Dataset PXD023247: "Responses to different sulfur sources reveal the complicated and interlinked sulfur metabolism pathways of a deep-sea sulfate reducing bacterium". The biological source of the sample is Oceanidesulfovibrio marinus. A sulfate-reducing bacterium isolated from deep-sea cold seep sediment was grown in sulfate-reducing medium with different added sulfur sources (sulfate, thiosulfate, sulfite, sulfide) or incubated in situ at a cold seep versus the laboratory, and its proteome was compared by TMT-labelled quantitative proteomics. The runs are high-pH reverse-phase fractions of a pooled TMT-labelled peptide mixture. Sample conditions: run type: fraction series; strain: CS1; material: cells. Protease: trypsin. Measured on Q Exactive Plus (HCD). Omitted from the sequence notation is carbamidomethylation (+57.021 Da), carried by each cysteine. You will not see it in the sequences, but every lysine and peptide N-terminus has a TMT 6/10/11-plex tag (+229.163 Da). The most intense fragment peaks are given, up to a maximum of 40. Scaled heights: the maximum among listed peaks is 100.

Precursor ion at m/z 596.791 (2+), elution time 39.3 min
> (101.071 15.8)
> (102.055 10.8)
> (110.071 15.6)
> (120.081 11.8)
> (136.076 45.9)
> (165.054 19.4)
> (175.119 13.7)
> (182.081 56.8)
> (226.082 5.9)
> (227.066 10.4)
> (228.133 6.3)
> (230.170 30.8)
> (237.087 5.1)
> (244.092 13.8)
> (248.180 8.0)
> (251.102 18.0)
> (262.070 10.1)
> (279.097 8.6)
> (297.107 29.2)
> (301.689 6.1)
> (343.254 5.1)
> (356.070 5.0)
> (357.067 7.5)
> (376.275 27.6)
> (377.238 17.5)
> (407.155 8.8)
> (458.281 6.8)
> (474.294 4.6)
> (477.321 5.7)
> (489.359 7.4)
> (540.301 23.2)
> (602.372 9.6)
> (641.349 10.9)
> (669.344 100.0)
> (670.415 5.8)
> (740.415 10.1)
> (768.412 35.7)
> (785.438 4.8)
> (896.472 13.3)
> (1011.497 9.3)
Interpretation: FYEVQDY
Posterior probability: 0.99
PTMs: only the fixed ones; Elemental formula: C54[13C]4H78N9[15N]O17; Share of listed intensity explained: 69%; Stretches of unproven order: none
Assignments:
  101.071 immonium Q
  102.055 immonium E
  120.081 immonium F
  136.076 immonium Y
  182.081 y1+
  228.133 VQ internal
  230.170 whole tag
  244.092 QD internal
  279.097 y2-H2O+
  297.107 y2+
  377.238 b1+
  407.155 y3-H2O+
  540.301 b2+
  641.349 a3+
  669.344 b3+
  740.415 a4+
  768.412 b4+
  896.472 b5+
  1011.497 b6+